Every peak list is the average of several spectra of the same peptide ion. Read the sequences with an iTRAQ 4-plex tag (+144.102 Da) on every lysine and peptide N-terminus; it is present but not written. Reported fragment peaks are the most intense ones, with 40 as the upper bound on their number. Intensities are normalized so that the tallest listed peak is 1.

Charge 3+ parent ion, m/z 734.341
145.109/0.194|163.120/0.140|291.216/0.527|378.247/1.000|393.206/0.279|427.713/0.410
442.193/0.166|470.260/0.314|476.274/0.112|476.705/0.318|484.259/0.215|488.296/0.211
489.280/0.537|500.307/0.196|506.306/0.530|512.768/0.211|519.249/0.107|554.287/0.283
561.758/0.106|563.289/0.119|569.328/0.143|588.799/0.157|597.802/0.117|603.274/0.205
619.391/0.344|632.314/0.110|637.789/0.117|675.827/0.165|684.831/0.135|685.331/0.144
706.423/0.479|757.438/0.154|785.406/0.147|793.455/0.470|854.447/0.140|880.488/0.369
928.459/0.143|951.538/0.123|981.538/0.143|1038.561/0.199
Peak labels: 291.216 (y1 +K), 378.247 (y2 +S), 506.306 (y3 +Q), 619.391 (y4 +L), 706.423 (y5 +S), 793.455 (y6 +S), 880.488 (y7 +S), 981.538 (y8 +T), 1038.561 (y9 +G), 500.307 (b3 +RAQ), 442.193 (b6++ +S(+79.97)TD), 488.296 (y3-H2O), 489.280 (y3-NH3), 569.328 (b4-H3PO4), 785.406 (b6-H3PO4), 393.206 (b6-H3PO4++), 476.705 (b7-H3PO4++), 561.758 (b9-H3PO4++), 145.109 (whole tag)
First choice: RAQS(+79.97)TDS(+79.97)LGTSSSLQSK
Estimated confidence: 0.80
Other possibilities: RAQST(+79.97)DS(+79.97)LGTSSSLQSK 0.20
The doubt is over which residue is modified.
Taxon: Mus musculus

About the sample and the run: Species: Mus musculus. These are HCD spectra.